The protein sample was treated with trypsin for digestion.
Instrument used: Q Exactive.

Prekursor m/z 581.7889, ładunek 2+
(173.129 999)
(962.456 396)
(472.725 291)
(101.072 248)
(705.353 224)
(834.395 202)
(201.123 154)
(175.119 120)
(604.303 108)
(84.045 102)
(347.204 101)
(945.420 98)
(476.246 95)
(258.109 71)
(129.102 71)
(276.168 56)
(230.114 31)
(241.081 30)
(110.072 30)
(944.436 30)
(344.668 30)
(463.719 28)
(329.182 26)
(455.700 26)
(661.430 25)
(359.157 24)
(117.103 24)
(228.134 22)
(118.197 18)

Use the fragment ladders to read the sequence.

Neutral mass 1161.563 Da (precursor m/z 581.7889, 2+).

Here is the y series, read from the C-terminus and starting from water plus a proton (19.018):
y1 175.119: +156.101 = R
y2 276.168: +101.049 = T
y3 347.204: +71.036 = A
y4 476.246: +129.042 = E
y5 604.303: +128.057 = Q
y6 705.353: +101.050 = T
y7 834.395: +129.042 = E
y8 962.456: +128.061 = Q
Gap between the last y ion and the whole peptide (MH+): 200.11 = possibly L/I + S, or T + V

The b ladder begins at 1.007 (a proton) and is read from the N-terminus:
b2 201.123: +200.116 = possibly L/I + S, or T + V
b3 329.182: +128.059 = Q

The steps fix [gap 200.116]QETQEATR, where a mass stands for residues that they leave open.

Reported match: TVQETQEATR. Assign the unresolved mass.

TV weighs 200.116, for the gap of 200.116.
The peptide's calculated mass is 1161.563 Da.

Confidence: high, 99%
Identified fragments: 175.119 y1, 276.168 y2, 347.204 y3, 476.246 y4, 604.303 y5, 705.353 y6, 834.395 y7, 962.456 y8, 201.123 b2, 329.182 b3, 344.668 y6-NH3(2+), 944.436 y8-H2O, 945.420 y8-NH3, 472.725 y8-H2O(2+), 173.129 a2, 228.134 VQ internal, 230.114 TQ internal, 258.109 QE internal, 359.157 QET internal, 84.045 Imm-E-H2O, 101.072 Imm-Q